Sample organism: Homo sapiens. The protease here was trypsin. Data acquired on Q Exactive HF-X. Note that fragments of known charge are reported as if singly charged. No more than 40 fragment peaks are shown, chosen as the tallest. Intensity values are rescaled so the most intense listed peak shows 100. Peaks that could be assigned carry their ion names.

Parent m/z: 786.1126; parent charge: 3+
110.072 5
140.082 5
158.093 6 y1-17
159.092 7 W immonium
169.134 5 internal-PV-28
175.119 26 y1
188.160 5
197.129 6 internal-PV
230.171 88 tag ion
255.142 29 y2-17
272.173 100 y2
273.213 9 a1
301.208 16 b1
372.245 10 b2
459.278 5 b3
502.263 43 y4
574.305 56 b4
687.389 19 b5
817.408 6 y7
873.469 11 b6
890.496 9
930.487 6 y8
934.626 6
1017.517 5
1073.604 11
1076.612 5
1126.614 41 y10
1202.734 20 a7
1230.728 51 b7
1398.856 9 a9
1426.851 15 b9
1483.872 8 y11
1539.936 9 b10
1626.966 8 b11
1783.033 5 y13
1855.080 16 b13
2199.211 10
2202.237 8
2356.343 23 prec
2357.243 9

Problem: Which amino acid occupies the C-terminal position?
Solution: R = arginine.

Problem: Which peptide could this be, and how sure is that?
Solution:
  [TMT6plex]-AASDIWK[TMT6plex]PVLSIDTEPR | almost certain, 99%

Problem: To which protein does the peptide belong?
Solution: Chromosome alignment-maintaining phosphoprotein 1 (CHAMP1, Q96JM3), residues 510 to 526.

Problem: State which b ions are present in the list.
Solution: b1, b2, b3, b4, b5, b6, b7, b9, b10, b11 and b13.

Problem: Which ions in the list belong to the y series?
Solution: y1, y2, y4, y7, y8, y10, y11 and y13.